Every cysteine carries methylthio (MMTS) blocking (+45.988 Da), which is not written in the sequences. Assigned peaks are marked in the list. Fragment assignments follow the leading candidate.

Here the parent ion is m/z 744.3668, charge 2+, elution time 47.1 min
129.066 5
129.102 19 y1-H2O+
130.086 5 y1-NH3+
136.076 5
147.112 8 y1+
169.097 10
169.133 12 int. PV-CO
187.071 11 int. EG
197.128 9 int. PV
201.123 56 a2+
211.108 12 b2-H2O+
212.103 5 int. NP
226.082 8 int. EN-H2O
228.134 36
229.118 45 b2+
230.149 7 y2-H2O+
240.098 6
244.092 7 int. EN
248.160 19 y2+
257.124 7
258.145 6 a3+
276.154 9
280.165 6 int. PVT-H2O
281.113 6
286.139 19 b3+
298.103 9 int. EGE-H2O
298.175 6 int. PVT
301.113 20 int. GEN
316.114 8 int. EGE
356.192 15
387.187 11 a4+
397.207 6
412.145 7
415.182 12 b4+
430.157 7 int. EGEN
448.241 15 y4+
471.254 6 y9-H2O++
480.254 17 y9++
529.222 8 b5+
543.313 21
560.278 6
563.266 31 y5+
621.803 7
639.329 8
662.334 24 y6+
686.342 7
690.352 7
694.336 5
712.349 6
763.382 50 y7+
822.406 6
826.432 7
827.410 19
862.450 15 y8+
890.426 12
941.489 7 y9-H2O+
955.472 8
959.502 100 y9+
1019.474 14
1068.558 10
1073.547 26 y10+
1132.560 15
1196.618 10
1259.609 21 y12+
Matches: {"VEGENPVTVDAETK": "99%"}
Theoretical neutral mass: 1486.7151 Da; Protein match: Cytochrome b5 heme-binding domain-containing protein (AXG93_4368s1010, A0A176VZI5); Order taken from the database: V1-E2, A11-E12

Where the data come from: Derived from Marchantia polymorpha. Proteolysis: trypsin. Instrument used: Orbitrap Exploris 480. Fragmentation used: HCD.